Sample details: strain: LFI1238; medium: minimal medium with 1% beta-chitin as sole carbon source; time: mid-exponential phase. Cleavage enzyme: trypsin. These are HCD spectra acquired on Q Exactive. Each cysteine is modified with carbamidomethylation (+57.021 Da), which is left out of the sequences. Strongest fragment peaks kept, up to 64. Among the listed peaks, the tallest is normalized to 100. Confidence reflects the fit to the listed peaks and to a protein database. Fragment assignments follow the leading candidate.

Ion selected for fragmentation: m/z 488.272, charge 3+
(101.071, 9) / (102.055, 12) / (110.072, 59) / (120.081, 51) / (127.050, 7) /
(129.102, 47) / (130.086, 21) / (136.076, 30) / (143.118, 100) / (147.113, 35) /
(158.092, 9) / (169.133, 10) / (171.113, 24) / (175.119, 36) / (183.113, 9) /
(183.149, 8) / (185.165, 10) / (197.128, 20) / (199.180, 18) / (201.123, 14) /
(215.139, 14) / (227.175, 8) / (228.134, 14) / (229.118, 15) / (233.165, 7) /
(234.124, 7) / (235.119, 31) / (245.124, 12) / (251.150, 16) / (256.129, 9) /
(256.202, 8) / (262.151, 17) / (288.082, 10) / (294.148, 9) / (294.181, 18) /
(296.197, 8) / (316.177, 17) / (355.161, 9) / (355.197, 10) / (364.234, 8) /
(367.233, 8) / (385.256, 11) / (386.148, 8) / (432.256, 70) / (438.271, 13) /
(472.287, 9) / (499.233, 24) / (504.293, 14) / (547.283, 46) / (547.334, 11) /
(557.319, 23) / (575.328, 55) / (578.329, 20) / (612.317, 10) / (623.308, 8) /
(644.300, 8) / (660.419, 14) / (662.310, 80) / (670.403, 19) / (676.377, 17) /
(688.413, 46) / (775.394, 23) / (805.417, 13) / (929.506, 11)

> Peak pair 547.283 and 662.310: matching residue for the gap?
With a residue mass of 115.027, aspartate (D) matches the gap of 115.027.

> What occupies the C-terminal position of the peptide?
Arginine (R)

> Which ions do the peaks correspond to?
mz,ion
175.119,y1
262.151,y2
432.256,y4
547.283,y5
662.310,y6
775.394,y7
235.119,b2
504.293,b5
575.328,b6
688.413,b7
158.092,y1-NH3
245.124,y2-NH3
644.300,y6-H2O
316.177,b3-H2O
557.319,b6-H2O
670.403,b7-H2O
547.334,a6
660.419,a7
143.118,int. VA-CO
169.133,int. PV-CO
171.113,int. VA
183.113,int. LS-H2O
197.128,int. PV
199.180,int. LL-CO
201.123,int. LS
227.175,int. LL
229.118,int. LD
288.082,int. DDG
296.197,int. PVV
367.233,int. PVVA
438.271,int. PVVAA
110.072,imm. H

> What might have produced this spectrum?
* HPVVAALLDDGLSR, 0.99
Apparently also in the isolation window: HTM[Oxidation]ILLLTDIM[Oxidation]K (3+), giving y1 147.113, y2 294.148, b3 386.148, b4 499.233, b5 612.317, y5 623.308